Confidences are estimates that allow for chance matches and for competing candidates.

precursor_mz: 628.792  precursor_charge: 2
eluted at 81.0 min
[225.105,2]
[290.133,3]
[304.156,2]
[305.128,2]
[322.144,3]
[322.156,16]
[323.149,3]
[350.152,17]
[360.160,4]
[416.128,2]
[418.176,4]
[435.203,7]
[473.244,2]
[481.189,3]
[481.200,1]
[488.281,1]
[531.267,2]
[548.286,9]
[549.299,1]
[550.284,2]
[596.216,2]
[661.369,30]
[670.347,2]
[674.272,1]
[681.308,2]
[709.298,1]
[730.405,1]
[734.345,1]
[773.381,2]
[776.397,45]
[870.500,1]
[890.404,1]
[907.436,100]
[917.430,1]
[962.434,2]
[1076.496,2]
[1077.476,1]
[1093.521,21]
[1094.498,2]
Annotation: y3 = 435.203, y4 = 548.286, y5 = 661.369, y6 = 776.397, y7 = 907.436, y8 = 1093.521, b2 = 350.152, b3 = 481.189, b4 = 596.216, b5 = 709.298, y3-NH3 = 418.176, y7-NH3 = 890.404, y8-NH3 = 1076.496, a2 = 322.156, a5 = 681.308, int. MDL = 360.160, int. MDLL = 473.244
Rank 1: YWMDLLMER
Certainty: 99%
Lower-ranked matches: n/a
Modified residues: none; Molecular formula: C57H85N13O15S2; Theoretical neutral mass: 1255.5730 Da; Matched intensity: 88%; Bonds covered: 6 of 8; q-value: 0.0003

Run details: Source organism: Adineta vaga. Sample details: material: whole animal soluble protein extract. Protease for the digest: trypsin. Recorded on timsTOF Pro.